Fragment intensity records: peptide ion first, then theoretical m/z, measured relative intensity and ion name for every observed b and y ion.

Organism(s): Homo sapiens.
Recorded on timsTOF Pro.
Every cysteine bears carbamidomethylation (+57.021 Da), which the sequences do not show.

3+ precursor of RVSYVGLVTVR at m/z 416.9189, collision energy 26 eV
237.655  74 [y4++]
343.209  444 [b3]
375.235  421 [y3]
474.303  781 [y4]
488.285  165 [b9++]
506.272  999 [b4]
587.388  299 [y5]
605.341  766 [b5]
644.409  677 [y6]
662.362  456 [b6]
743.477  117 [y7]
775.446  269 [b7]
874.515  129 [b8]

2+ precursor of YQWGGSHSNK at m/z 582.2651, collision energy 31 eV
261.156  999 [y2]
572.279  685 [y5]
629.300  466 [y6]
686.322  685 [y7]
872.401  638 [y8]

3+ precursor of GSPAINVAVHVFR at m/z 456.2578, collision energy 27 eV
279.661  931 [y4++]
322.187  717 [y2]
414.248  632 [y7++]
421.256  768 [y3]
426.235  692 [b5]
527.811  999 [y9++]
558.315  905 [y4]
657.383  606 [y5]
728.420  751 [y6]
827.489  649 [y7]
941.532  794 [y8]
1125.653  307 [y10]

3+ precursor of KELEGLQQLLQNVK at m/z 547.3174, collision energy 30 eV
360.224  917 [y3]
488.283  752 [y4]
557.293  825 [b5]
601.367  742 [y5]
670.377  825 [b6]
714.451  623 [y6]
798.436  559 [b7]
926.494  999 [b8]
1039.578  559 [b9]

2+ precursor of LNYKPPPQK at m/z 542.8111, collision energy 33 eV
372.224  408 [y3]
469.277  333 [y4]
566.330  999 [y5]
616.345  250 [b5]
694.425  375 [y6]
713.398  166 [b6]
857.488  425 [y7]
971.531  221 [y8]

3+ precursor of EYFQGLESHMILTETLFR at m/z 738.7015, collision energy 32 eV
322.187  452 [y2]
333.184  357 [y5++]
440.250  642 [y7++]
625.262  257 [b5]
630.842  315 [y10++]
665.362  116 [y5]
674.358  369 [y11++]
738.346  149 [b6]
738.879  448 [y12++]
766.409  568 [y6]
795.421  294 [y13++]
823.932  493 [y14++]
879.493  481 [y7]
887.961  50 [y15++]
961.496  999 [y16++]
992.578  236 [y8]
1043.027  332 [y17++]
1123.618  357 [y9]

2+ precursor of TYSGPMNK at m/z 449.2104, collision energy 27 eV
261.156  467 [y2]
265.118  422 [b2]
392.196  506 [y3]
489.249  830 [y4]
546.270  999 [y5]
633.302  921 [y6]
751.308  409 [b7]
796.366  700 [y7]

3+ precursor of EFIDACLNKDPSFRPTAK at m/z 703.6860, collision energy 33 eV
452.256  510 [y8++]
572.352  227 [y5]
573.817  535 [y10++]
687.380  459 [y12++]
719.420  353 [y6]
767.396  999 [y13++]
802.914  671 [y14++]
806.452  459 [y7]
860.428  515 [y15++]
903.505  328 [y8]
916.970  959 [y16++]
981.973  469 [b17++]
1018.532  298 [y9]

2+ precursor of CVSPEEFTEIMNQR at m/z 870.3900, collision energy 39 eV
260.106  683 [b2]
303.178  316 [y2]
347.138  965 [b3]
417.220  538 [y3]
444.191  546 [b4]
548.261  675 [y4]
573.234  278 [b5]
661.345  999 [y5]
702.276  645 [b6]
790.388  747 [y6]
849.345  329 [b7]
891.435  598 [y7]
950.392  166 [b8]
1038.504  546 [y8]
1079.435  346 [b9]
1167.546  444 [y9]
1192.519  213 [b10]
1296.589  205 [y10]
1323.560  260 [b11]
1393.642  897 [y11]
1480.674  525 [y12]
1565.661  107 [b13]

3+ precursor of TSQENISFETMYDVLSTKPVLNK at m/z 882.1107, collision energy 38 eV
317.146  525 [b3]
374.240  414 [y3]
446.188  734 [b4]
473.308  299 [y4]
500.313  286 [y9++]
549.848  401 [y10++]
560.231  525 [b5]
570.361  999 [y5]
673.315  909 [b6]
688.893  337 [y12++]
698.456  359 [y6]
760.347  278 [b7]
799.504  577 [y7]
804.937  546 [y14++]
869.458  423 [y15++]
886.536  986 [y8]
942.992  525 [y16++]
986.508  730 [y17++]
999.620  790 [y9]
1036.458  278 [b9]
1043.050  580 [y18++]
1098.688  290 [y10]
1100.072  512 [y19++]
1164.593  282 [y20++]
1213.715  239 [y11]
1228.623  440 [y21++]
1376.778  316 [y12]
1431.610  307 [b12]
1507.819  307 [y13]
1608.867  85 [y14]

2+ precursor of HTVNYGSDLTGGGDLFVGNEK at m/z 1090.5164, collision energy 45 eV
276.155  843 [y2]
546.288  697 [y5]
615.289  660 [b5]
759.342  715 [b7]
806.441  806 [y7]
978.489  477 [y9]
1088.501  889 [b10]
1092.532  385 [y11]
1145.522  999 [b11]
1193.580  586 [y12]
1374.592  568 [b14]

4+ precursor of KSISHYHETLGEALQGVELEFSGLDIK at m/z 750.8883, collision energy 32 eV
375.224  379 [y3]
488.308  467 [y4]
545.329  379 [y5]
553.309  412 [b5]
632.361  204 [y6]
691.839  467 [b12++]
716.373  287 [b6]
727.357  999 [b13++]
779.430  328 [y7]
783.899  518 [b14++]
847.928  421 [b15++]
876.439  467 [b16++]
908.472  291 [y8]
925.973  412 [b17++]
990.495  504 [b18++]
1021.556  287 [y9]
1150.599  106 [y10]
1371.174  518 [b25++]